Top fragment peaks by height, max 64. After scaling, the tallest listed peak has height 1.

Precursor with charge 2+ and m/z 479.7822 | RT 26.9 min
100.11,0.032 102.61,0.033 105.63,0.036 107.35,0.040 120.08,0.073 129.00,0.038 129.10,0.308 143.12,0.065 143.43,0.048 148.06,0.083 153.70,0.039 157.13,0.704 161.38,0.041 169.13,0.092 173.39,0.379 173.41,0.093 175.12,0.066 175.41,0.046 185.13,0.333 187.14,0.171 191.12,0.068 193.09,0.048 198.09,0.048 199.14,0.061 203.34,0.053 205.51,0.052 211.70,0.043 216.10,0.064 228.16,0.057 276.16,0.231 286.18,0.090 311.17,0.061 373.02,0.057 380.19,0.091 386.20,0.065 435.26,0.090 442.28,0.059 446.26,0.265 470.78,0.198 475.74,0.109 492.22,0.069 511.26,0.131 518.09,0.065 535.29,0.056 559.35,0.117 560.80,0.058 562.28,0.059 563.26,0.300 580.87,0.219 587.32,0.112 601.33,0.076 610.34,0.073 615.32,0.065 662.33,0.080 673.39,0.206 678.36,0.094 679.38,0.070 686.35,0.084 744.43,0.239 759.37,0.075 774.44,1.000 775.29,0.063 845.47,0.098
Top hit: ALTNLGLKE, probability 99%
Precursor error: +0.4 ppm; Explained intensity: 43%; Bond coverage: 6 of 8; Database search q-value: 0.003; Protein: Large ribosomal subunit protein bL12 (rplL, A0A0D8FXJ3); Location: 84-92; Cleavage: one end was not made by the enzyme
Ion assignments:
| m/z | ion |
|---|---|
| 148.06 | y1 |
| 157.13 | a2 |
| 185.13 | b2 |
| 216.10 | internal-TN |
| 276.16 | y2 |
| 286.18 | b3 |
| 386.20 | internal-TNLG |
| 435.26 | y8-H2O(2+) |
| 446.26 | y4 |
| 470.78 | precursor-H2O(2+) |
| 559.35 | y5 |
| 673.39 | y6 |
| 774.44 | y7 |

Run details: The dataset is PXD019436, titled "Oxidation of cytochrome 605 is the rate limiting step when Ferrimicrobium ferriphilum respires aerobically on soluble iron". The biological material was derived from Ferrimicrobium acidiphilum DSM 19497. The sample: run type: fraction series; strain: DSM 19497; material: cells; fraction: basic reverse phase fraction 09. Protease used: trypsin. Run on Orbitrap Fusion, fragmented with HCD.